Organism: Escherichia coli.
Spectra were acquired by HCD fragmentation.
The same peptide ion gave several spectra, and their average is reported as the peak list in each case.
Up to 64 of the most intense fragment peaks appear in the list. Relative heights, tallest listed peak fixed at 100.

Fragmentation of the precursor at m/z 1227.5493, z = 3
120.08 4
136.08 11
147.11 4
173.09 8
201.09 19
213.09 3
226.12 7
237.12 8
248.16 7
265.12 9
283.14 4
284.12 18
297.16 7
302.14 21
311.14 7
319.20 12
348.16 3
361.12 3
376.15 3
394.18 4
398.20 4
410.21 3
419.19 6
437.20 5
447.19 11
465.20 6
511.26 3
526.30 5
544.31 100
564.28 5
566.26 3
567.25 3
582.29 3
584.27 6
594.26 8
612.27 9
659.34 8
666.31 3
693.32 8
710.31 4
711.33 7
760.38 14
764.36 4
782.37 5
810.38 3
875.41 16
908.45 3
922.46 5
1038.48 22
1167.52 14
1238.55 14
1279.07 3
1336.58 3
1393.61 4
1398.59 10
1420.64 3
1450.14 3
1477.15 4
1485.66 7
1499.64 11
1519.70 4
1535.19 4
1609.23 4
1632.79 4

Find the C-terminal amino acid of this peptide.
Lysine [K].

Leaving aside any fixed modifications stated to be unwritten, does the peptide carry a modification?
Yes, the peptide has carbamidomethylation on C22.

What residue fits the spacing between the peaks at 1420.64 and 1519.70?
Measured gap 99.06 versus residue mass 99.07: a match to valine (V).

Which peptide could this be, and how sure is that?
AETYFVALDDTGHVINSGYQTC[+57.0215]AEYDTDPQATK (firm)

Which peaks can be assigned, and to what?
544.31 = y5 | 1038.48 = y9 | 302.14 = b3 | 201.09 = b2 | 284.12 = b3-H2O | 875.41 = y8 | 760.38 = y7 | 1167.52 = y10 | 1238.55 = y11 | 319.20 = y3 | 447.19 = b4-H2O | 1499.64 = y13 | 136.08 = imm Y | 1398.59 = y12 | 612.27 = b5 | 265.12 = internal-TY | 693.32 = b6-H2O | 237.12 = internal-TY-CO | 173.09 = a2 | 659.34 = y6 | 594.26 = b5-H2O | 711.33 = b6 | 248.16 = y2 | 226.12 = internal-PQ | 297.16 = internal-PQA | 1485.66 = y27++ | 311.14 = internal-YF | 584.27 = a5 | 465.20 = b4 | 782.37 = b7 | 526.30 = y5-H2O | 437.20 = a4 | 764.36 = b7-H2O | 398.20 = internal-PQAT | 1632.79 = b15 | 120.08 = imm F | 147.11 = y1 | 1535.19 = y28++ | 1519.70 = b14 | 1393.61 = y25++ | 283.14 = internal-YF-CO | 1477.15 = y27-NH3++ | 410.21 = internal-YFV | 1450.14 = y26++ | 213.09 = internal-DP | 361.12 = internal-C[+57.0215]AE | 1420.64 = b13 | 511.26 = internal-TYFV

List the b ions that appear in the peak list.
b2, b3, b4, b5, b6, b7, b13, b14 and b15.

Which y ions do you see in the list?
y1, y2, y3, y5, y6, y7, y8, y9, y10, y11, y12, y13, y25, y26, y27 and y28.

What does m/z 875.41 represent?
The ion y8 gives the peak at m/z 875.41; it corresponds to the last 8 residues (DTDPQATK), charge 1+.

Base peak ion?
m/z 544.31 corresponds to y5, i.e. the last 5 residues (PQATK), charge 1+.